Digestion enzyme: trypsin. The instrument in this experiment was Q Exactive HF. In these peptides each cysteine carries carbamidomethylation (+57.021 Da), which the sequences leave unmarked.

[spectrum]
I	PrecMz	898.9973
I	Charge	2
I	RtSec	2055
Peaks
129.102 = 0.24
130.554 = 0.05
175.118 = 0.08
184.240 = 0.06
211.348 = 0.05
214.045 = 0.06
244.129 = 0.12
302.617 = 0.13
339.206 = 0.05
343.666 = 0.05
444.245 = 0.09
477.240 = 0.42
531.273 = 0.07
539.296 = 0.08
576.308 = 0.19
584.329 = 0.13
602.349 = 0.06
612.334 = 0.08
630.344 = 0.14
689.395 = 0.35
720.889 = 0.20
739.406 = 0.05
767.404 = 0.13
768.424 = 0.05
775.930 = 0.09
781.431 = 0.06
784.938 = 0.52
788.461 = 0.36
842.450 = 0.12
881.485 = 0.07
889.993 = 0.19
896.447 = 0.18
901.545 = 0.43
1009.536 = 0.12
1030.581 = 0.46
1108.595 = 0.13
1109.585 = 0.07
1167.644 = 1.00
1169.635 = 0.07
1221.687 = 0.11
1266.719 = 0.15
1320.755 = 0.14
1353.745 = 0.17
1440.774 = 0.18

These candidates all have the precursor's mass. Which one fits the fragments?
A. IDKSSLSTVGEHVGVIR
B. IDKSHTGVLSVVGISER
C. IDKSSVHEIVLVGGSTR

The answer is IDKSSVHEIVLVGGSTR, option C. Matching b and y ions: 9 for A, 7 for B and 24 for C.

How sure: 99%
Explained peaks:
y1	175.12
y5	477.24
y6	576.31
y7	689.40
y8	788.46
y9	901.55
y10	1030.58
y11	1167.64
y11(2+)	584.33
y12	1266.72
y13	1353.75
y14	1440.77
y14(2+)	720.89
y15(2+)	784.94
y16(2+)	842.45
b4	444.25
b5	531.27
b6	630.34
b7	767.40
b8	896.45
b9	1009.54
b10	1108.60
b11	1221.69
b12	1320.76
y15-H2O(2+)	775.93
b3-H2O	339.21
b6-H2O	612.33
b11-H2O(2+)	602.35
a7	739.41
precursor-H2O(2+)	889.99
internal DK	244.13